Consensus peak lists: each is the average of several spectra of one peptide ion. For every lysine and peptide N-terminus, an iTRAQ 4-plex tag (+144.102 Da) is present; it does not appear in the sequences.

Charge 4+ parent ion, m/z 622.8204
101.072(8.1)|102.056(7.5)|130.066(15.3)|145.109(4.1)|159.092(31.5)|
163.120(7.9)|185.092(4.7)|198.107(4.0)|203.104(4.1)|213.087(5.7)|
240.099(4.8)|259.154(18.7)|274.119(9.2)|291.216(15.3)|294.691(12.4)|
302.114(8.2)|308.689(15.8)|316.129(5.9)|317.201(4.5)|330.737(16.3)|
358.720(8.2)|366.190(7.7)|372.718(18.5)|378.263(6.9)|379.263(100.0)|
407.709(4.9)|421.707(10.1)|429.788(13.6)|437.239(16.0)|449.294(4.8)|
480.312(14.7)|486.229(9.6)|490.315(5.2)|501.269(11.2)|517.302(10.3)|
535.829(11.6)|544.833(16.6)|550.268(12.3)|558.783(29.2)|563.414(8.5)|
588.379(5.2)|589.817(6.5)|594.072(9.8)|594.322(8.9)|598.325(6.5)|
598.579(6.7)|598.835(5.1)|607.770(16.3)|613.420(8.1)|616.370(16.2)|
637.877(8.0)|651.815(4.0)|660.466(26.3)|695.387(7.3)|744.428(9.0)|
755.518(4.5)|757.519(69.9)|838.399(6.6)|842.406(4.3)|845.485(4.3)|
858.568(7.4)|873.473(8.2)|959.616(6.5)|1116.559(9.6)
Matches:
  RFS(ph)VQEQDWETTPPKK (0.99)
Modifications: phosphorylation on S3
Elemental formula: C100[13C]9H171N27[15N]3O34P
Share of listed intensity explained: 79%
Backbone bonds with an ion: 11 of 15
Source protein: Ribosomal RNA small subunit methyltransferase NEP1 (Emg1, O35130)
Location: 14-29
Order not shown by the fragments: R1-Q5
Annotated peaks:
ion	m/z
Imm-Q	101.072
Imm-E	102.056
tag ion	145.109
Imm-W	159.092
internal-TT-H2O	185.092
internal-TT	203.104
b3-H3PO4²⁺	259.154
internal-DW-CO	274.119
y1	291.216
internal-DW	302.114
b4-H3PO4²⁺	308.689
internal-WE	316.129
y3²⁺	330.737
b5-H3PO4²⁺	372.718
y4²⁺	379.263
b5²⁺	421.707
y5²⁺	429.788
b6-H3PO4²⁺	437.239
y6²⁺	480.312
b6²⁺	486.229
b7-H3PO4²⁺	501.269
b3-H3PO4	517.302
y7-H2O²⁺	535.829
y7²⁺	544.833
b8-H3PO4²⁺	558.783
y2	563.414
precursor-H3PO4⁴⁺	598.325
precursor-H3PO4⁴⁺ M+1	598.579
precursor-H3PO4⁴⁺ M+2	598.835
b8²⁺	607.770
b4-H3PO4	616.370
y8²⁺	637.877
y3	660.466
y9²⁺	695.387
b5-H3PO4	744.428
y4	757.519
b5	842.406
y5	858.568
b6-H3PO4	873.473
y6	959.616
b8-H3PO4	1116.559

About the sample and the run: Sampled organism(s): Mus musculus. Fragmentation mode: HCD.